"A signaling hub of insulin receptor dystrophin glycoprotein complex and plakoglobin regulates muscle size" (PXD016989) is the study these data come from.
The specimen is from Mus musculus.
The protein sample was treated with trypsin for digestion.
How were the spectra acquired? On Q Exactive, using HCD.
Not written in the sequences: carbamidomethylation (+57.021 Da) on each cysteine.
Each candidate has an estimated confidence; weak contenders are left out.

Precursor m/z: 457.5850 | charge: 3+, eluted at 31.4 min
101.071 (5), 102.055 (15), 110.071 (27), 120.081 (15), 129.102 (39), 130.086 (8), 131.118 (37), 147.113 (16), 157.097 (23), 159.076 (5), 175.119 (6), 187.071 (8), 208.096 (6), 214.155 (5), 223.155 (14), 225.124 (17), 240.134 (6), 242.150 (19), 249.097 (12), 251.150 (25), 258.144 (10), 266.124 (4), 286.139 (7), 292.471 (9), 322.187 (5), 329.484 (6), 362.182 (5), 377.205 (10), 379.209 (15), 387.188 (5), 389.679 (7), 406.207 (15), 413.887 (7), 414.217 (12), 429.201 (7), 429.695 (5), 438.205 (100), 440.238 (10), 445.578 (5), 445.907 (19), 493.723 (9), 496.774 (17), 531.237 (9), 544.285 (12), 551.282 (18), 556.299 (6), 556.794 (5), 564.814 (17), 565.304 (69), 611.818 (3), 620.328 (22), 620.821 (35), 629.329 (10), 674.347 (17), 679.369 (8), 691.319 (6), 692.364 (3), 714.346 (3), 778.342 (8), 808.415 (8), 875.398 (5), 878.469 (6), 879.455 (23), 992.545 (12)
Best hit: LQHLAEKFQQ(+0.98)K 80%; LQHLAEKFQ(+0.98)QK 15%
Protein: Alpha-actinin-3 (Actn3, O88990)
Observed mass: 1369.733 Da
Fragment matches under the best match:
y9^2 565.304
y1-H2O 129.102
y10-NH3^2 620.821
imm H 110.071
internal HL 251.150
y7 879.455
y10-H2O^2 620.328
b2 242.150
y4 551.282
y8^2 496.774
b2-NH3 225.124
y1 147.113
imm F 120.081
imm E 102.055
b3 379.209
internal HL-CO 223.155
y8 992.545
y10^2 629.329
y2-H2O 258.144
y9^3 377.205
y1-NH3 130.086
y6 808.415
y9-H2O^2 556.299
a2 214.155
imm Q 101.071
y3-NH3 387.188
b3-NH3 362.182
internal HLA 322.187
y9-NH3^2 556.794
internal QH 266.124